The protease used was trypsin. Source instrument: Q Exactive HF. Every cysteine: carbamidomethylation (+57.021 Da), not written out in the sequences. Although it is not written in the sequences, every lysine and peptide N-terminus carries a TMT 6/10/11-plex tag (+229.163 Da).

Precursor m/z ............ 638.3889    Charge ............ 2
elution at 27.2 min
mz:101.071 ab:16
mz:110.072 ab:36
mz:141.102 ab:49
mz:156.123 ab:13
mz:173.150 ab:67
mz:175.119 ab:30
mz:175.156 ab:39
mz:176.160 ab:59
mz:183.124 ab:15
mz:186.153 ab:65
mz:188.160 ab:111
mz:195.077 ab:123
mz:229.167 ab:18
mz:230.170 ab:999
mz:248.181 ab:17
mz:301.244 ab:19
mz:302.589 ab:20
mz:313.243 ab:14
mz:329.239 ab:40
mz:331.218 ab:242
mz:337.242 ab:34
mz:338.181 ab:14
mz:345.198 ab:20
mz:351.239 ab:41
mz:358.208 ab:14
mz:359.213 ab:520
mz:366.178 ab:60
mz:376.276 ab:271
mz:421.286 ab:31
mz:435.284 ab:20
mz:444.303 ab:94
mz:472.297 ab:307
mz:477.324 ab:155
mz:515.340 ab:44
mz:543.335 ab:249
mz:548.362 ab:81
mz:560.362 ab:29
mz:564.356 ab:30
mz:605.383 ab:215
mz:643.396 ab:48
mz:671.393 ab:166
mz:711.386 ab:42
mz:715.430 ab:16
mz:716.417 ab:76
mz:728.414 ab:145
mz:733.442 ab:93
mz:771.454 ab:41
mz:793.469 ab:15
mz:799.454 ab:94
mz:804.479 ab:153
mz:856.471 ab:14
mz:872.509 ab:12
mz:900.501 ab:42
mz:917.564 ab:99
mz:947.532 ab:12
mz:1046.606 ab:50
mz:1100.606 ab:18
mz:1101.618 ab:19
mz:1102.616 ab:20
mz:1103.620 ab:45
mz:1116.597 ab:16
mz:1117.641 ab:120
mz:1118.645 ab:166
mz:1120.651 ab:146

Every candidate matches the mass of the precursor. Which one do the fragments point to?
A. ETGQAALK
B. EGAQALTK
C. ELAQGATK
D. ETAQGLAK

C; ELAQGATK. Per candidate, the matched b and y ions number 4 for A, 6 for B, 14 for C and 4 for D.

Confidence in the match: 0.99
Identified fragments:
immonium Q	101.071
tag ion	230.170
a1	331.218
b1	359.213
y1	376.276
a2	444.303
b2	472.297
y2	477.324
a3	515.340
b3	543.335
y3	548.362
y4	605.383
a4	643.396
b4	671.393
b5-NH3	711.386
y5-H2O	715.430
y5-NH3	716.417
b5	728.414
y5	733.442
a6	771.454
b6	799.454
y6	804.479
a7	872.509
b7	900.501
y7	917.564